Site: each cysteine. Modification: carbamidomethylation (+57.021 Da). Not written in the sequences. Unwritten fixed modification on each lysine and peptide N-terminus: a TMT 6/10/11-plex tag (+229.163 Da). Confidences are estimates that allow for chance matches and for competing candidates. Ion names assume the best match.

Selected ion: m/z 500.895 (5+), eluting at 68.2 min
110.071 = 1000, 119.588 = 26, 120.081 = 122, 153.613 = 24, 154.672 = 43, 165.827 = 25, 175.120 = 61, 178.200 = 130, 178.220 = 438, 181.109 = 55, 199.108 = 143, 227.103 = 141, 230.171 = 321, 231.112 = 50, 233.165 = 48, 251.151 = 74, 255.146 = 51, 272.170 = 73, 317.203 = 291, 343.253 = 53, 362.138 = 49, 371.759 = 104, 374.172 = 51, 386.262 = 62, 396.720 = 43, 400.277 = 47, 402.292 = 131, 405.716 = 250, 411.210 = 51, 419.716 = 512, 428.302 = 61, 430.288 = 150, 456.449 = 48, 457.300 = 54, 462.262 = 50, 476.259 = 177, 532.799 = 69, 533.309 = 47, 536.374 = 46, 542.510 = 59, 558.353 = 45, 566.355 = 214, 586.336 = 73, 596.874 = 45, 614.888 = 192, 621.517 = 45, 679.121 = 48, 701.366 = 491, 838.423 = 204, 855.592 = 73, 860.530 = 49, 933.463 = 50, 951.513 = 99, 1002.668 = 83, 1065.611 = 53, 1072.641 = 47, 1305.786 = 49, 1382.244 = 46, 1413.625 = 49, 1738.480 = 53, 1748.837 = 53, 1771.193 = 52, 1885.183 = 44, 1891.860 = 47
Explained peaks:
110.071 Imm-H
120.081 Imm-F
175.120 y1
199.108 internal PE-CO
227.103 internal PE
230.171 whole tag
251.151 internal HL
255.146 y2-NH3
272.170 y2
343.253 b1
371.759 y4 2+
374.172 internal PEF
411.210 b5-NH3 2+
419.716 b5 2+
428.302 y5 2+
457.300 b2
476.259 b6 2+
532.799 b7 2+
558.353 a3
566.355 y7 2+
586.336 b3
614.888 y8 2+
701.366 b4
838.423 b5
855.592 y5
951.513 b6
1002.668 y6
Assignment: LNEDHLLHAPEFIIKPR
Confidence: 0.99
Mods: only the fixed ones
Formula: C110[13C]8H188N28[15N]2O29
Calculated monoisotopic mass: 2499.4368 Da
Bond coverage: 14 of 16
Protein match: Myomesin-1 (Myom1, Q62234)
Position in protein: 249-265
Organism: Mus musculus
Measured neutral mass: 2499.439 Da

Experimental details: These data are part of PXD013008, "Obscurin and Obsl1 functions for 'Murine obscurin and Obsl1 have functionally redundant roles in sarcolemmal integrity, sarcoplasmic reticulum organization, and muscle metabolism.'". This one is from Mus musculus. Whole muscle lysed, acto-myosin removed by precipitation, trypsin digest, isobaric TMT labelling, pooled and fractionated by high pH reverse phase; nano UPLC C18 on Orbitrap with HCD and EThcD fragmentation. Proteolysis was carried out with trypsin. MS instrument: LTQ Orbitrap Elite | fragmentation: HCD.